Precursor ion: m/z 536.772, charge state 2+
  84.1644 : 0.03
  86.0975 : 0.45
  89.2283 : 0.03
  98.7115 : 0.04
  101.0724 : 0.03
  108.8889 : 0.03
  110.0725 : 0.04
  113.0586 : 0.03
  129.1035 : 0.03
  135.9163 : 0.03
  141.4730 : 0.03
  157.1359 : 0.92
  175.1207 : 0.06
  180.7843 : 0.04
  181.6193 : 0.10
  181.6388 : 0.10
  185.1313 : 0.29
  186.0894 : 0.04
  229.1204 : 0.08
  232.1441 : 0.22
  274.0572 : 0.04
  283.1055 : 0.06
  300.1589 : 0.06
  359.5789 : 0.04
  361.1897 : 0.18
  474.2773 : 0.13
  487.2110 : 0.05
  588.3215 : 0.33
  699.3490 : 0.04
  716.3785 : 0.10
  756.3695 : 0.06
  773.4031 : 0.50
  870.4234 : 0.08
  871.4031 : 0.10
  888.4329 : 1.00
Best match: ALDGQNLEGR (confident)
Modified residues: none
Matched intensity: 87%
Bond coverage: 8 of 9
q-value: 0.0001
Measured neutral mass: 1071.529 Da
Fragment ions: 86.0975 -> Imm-L/I; 101.0724 -> Imm-Q; 157.1359 -> a2; 175.1207 -> y1; 185.1313 -> b2; 186.0894 -> internal GQ; 229.1204 -> internal LD; 232.1441 -> y2; 300.1589 -> b3; 361.1897 -> y3; 474.2773 -> y4; 588.3215 -> y5; 699.3490 -> y6-NH3; 716.3785 -> y6; 756.3695 -> y7-NH3; 773.4031 -> y7; 870.4234 -> y8-H2O; 871.4031 -> y8-NH3; 888.4329 -> y8

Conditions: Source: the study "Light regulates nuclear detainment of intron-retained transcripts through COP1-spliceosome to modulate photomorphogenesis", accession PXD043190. Organism of origin: Arabidopsis thaliana. The sample: genotype: DCS1 overexpression (YFP tag); treatment: immunoprecipitation bait DCS1 (YFP tag). Digest: trypsin. Instrument and fragmentation method: Orbitrap Fusion, HCD.